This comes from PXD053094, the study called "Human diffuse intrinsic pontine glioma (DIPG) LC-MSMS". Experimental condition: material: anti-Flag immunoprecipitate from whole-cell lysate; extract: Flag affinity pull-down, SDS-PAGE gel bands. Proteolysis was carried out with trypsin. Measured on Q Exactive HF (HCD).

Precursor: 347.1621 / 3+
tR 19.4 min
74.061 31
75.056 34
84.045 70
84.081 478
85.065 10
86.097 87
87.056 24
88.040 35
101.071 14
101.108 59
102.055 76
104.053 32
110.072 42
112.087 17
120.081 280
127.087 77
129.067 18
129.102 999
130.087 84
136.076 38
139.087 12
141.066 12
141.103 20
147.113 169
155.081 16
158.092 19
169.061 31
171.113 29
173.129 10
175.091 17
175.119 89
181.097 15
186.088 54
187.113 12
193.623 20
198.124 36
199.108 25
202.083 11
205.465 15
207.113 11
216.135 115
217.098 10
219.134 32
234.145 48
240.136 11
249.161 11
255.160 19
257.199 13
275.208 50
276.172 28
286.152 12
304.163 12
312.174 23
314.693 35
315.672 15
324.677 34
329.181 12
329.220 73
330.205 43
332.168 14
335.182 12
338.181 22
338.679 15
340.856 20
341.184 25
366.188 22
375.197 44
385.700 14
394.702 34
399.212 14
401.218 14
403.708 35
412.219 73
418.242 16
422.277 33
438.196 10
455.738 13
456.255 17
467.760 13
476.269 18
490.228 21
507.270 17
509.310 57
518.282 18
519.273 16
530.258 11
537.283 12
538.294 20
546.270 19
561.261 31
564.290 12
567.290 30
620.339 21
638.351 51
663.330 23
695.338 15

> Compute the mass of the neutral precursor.
Take the m/z, subtract 1.00728, multiply what remains by 3, and you get 1038.464 Da.

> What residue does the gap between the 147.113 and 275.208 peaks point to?
A gap of 128.095 fits lysine (K), residue mass 128.095.

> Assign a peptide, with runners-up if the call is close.
1. FNDGSDEKK - good

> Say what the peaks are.
147.11 y1
74.06 y1 2+
275.21 y2
519.27 y4
663.33 y6
332.17 y6 2+
129.10 y1-H2O
130.09 y1-NH3
257.20 y2-H2O
193.62 y3-H2O 2+
438.20 y8-NH3 2+
84.05 immonium E-H2O
84.08 immonium K-NH3
87.06 immonium N
88.04 immonium D
101.11 immonium K
102.06 immonium E
120.08 immonium F

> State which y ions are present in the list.
y1, y2, y4 and y6.

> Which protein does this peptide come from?
ATP synthase F(1) complex subunit alpha, mitochondrial (ATP5F1A, P25705), residues 232 to 240.

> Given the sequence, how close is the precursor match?
The error is +2.6 ppm relative to the theoretical m/z of 347.1612.

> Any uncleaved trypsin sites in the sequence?
Yes: after K8 (1 in all).